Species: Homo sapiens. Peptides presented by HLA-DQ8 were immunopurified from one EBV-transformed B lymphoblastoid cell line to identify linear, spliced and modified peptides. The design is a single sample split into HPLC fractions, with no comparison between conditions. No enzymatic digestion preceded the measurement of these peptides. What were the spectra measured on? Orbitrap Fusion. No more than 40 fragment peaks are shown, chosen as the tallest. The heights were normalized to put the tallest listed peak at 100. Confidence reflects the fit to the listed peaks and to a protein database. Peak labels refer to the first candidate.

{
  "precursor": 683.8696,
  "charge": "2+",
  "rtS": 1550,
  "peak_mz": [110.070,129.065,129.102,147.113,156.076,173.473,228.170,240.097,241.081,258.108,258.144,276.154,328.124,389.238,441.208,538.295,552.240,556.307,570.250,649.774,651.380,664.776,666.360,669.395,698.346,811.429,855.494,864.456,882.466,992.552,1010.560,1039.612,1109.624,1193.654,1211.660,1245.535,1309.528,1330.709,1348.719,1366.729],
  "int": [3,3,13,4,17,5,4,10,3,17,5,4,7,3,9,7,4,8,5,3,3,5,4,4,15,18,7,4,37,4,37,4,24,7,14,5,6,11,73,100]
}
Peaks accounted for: y1 +H = 156.076; y3 +GD = 328.124; y4 +L = 441.208; y5 +E = 570.250; y6 +K = 698.346; y7 +I = 811.429; y8 +A = 882.466; y9 +K = 1010.560; y10 +V = 1109.624; b2 +EQ = 258.108; b5 +VKA = 556.307; b6 +I = 669.395; b9 +KEL = 1039.612; b11 +GD = 1211.660; y5-H2O = 552.240; y8-H2O = 864.456; y9-H2O = 992.552; b2-H2O = 240.097; b2-NH3 = 241.081; b5-H2O = 538.295; b6-H2O = 651.380; b11-H2O = 1193.654; prec = 1366.729; VK internal = 228.170; KE internal = 258.144; imm. H = 110.070
Best hit: EQVKAIKELGDH 0.99
Mass error: -0.4 ppm; Share of listed intensity explained: 72%; Bond coverage: 9 of 11